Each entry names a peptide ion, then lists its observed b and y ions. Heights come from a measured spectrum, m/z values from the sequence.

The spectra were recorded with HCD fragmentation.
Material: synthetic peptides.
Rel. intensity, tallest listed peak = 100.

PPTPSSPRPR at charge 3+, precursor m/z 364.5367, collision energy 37
175.119=9 (y1)
195.113=3 (b2)
263.166=6 (y4^2)
272.172=13 (y2)
296.160=2 (b3)
306.682=4 (y5^2)
350.198=7 (y6^2)
398.725=100 (y7^2)
449.249=21 (y8^2)
497.775=6 (y9^2)
525.326=7 (y4)
612.358=7 (y5)
699.390=15 (y6)
796.442=27 (y7)
897.490=3 (y8)

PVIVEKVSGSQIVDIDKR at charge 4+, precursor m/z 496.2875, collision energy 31
152.111=6 (y2^2)
175.119=29 (y1)
197.128=82 (b2)
209.624=2 (y3^2)
266.166=21 (y4^2)
303.214=84 (y2)
310.213=32 (b3)
323.680=14 (y5^2)
333.713=2 (b6^2)
373.214=21 (y6^2)
383.247=4 (b7^2)
409.281=15 (b4)
418.241=24 (y3)
429.756=6 (y7^2)
455.274=1 (b9^2)
482.275=5 (y13^3)
493.785=2 (y8^2)
498.790=8 (b10^2)
525.290=11 (y14^3)
531.325=27 (y4)
537.301=7 (y9^2)
538.324=13 (b5)
558.312=15 (y15^3)
562.819=29 (b11^2)
565.812=15 (y10^2)
596.007=36 (y16^3)
609.328=43 (y11^2)
619.361=7 (b12^2)
629.030=14 (y17^3)
646.352=100 (y5)
658.862=12 (y12^2)
722.910=6 (y13^2)
726.409=2 (b14^2)
745.420=51 (y6)
787.431=19 (y14^2)
836.965=6 (y15^2)
852.519=1 (b8)
858.504=11 (y7)
893.507=3 (y16^2)
996.572=2 (b10)
1124.631=5 (b11)
1130.616=1 (y10)
1217.648=3 (y11)

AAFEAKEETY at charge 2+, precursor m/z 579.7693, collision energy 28
143.081=34 (b2)
182.081=89 (y1)
283.129=38 (y2)
290.150=27 (b3)
419.193=16 (b4)
438.709=2 (b8^2)
489.232=5 (b9^2)
490.230=9 (b5)
508.732=63 (y8^2)
544.251=3 (y9^2)
618.325=3 (b6)
669.309=29 (y5)
740.346=100 (y6)
747.367=9 (b7)
869.389=75 (y7)
876.410=34 (b8)
977.457=35 (b9)
1016.457=51 (y8)
1087.494=6 (y9)

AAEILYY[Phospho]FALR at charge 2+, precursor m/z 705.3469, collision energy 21
143.081=11 (b2)
175.119=14 (y1)
272.124=46 (b3)
288.203=20 (y2)
359.240=5 (y3)
385.208=48 (b4)
456.704=4 (y6^2)
498.292=40 (b5)
506.309=10 (y4)
513.246=9 (y7^2)
569.788=8 (y8^2)
634.310=14 (y9^2)
661.356=13 (b6)
669.828=3 (y10^2)
749.338=38 (y5)
904.385=7 (b7)
912.402=100 (y6)
1025.486=87 (y7)
1051.454=2 (b8)
1122.491=16 (b9)
1138.570=16 (y8)
1235.575=6 (b10)
1267.612=2 (y9)

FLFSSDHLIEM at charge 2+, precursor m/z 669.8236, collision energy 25
150.058=23 (y1)
261.160=65 (b2)
279.101=19 (y2)
392.185=2 (y3)
408.228=8 (b3)
417.693=2 (b7^2)
474.235=4 (b8^2)
495.260=3 (b4)
530.777=3 (b9^2)
539.747=11 (y9^2)
595.298=11 (b10^2)
596.289=2 (y10^2)
642.328=2 (y5)
757.355=2 (y6)
834.378=4 (b7)
844.387=8 (y7)
931.419=31 (y8)
947.462=19 (b8)
1060.546=62 (b9)
1078.487=100 (y9)
1189.589=27 (b10)
1191.571=6 (y10)

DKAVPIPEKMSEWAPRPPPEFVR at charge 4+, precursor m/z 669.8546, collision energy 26
175.119=8 (y1)
244.129=22 (b2)
315.166=14 (b3)
414.235=38 (b4)
511.287=5 (b5)
547.809=5 (y9^2)
583.327=3 (y10^2)
609.651=3 (y15^3)
624.372=16 (b6)
663.342=19 (b12^2)
676.367=19 (y11^2)
685.016=76 (y17^3)
722.710=3 (y18^3)
740.888=5 (y12^2)
755.061=100 (y19^3)
784.404=16 (y13^2)
788.084=24 (y20^3)
811.763=57 (y21^3)
849.925=14 (y14^2)
913.972=5 (y15^2)
978.493=3 (y16^2)
1027.020=22 (y17^2)

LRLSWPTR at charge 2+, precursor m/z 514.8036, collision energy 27
175.119=91 (y1)
270.192=33 (b2)
373.219=33 (y3)
377.224=6 (b6^2)
458.262=16 (y7^2)
559.299=15 (y4)
646.331=32 (y5)
656.388=70 (b5)
759.415=100 (y6)
854.488=57 (b7)

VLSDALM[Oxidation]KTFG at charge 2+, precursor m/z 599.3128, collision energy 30
213.160=100 (b2)
223.108=37 (y2)
300.192=12 (b3)
324.155=3 (y3)
356.689=2 (y6^2)
392.207=3 (y7^2)
415.219=6 (b4)
437.739=3 (b8^2)
452.250=29 (y4)
486.256=7 (b5)
488.263=5 (b9^2)
493.237=3 (y9^2)
549.779=4 (y10^2)
599.286=26 (y5)
712.370=18 (y6)
746.375=7 (b7)
783.407=17 (y7)
874.470=5 (b8)
898.434=12 (y8)
975.518=18 (b9)
985.466=72 (y9)
1098.550=7 (y10)